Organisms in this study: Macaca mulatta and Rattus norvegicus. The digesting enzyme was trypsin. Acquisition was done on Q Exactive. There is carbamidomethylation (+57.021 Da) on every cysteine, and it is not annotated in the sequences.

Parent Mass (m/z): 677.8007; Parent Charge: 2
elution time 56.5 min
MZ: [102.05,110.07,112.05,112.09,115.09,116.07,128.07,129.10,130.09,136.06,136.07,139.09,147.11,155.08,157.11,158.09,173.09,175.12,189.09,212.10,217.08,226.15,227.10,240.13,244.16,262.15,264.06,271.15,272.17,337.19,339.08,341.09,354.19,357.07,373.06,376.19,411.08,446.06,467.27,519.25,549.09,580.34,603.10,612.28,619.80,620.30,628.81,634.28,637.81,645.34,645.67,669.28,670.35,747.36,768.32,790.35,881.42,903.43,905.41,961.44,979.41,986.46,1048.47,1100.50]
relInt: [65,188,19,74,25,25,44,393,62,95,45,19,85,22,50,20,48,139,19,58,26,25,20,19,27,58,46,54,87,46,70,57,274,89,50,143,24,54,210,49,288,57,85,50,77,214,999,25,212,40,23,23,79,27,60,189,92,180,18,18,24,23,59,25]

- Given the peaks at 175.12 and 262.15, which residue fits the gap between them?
  They sit 87.03 apart, and that matches serine (S) (residue mass 87.03).

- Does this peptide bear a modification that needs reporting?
  Yes, namely phosphorylation on T3.

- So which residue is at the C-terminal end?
  Arginine [R].

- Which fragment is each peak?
  175.12 [y1 +R], 262.15 [y2 +S], 376.19 [y3 +N], 790.35 [y7], 903.43 [y8 +L], 271.15 [b2 +RN], 157.11 [y1-H2O], 158.09 [y1-NH3], 986.46 [y9-H3PO4], 1100.50 [y10-H3PO4], 354.19 [b3-H3PO4], 467.27 [b4-H3PO4], 881.42 [b8-H3PO4], 628.81 [parent-H3PO4 2+], 669.28 [parent-NH3 2+], 112.09 [imm(R-NH3)]

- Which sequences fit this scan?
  {"RNT[+79.9663]LPAMDNSR": 0.99}

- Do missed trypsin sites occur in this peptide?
  1 missed, following R1.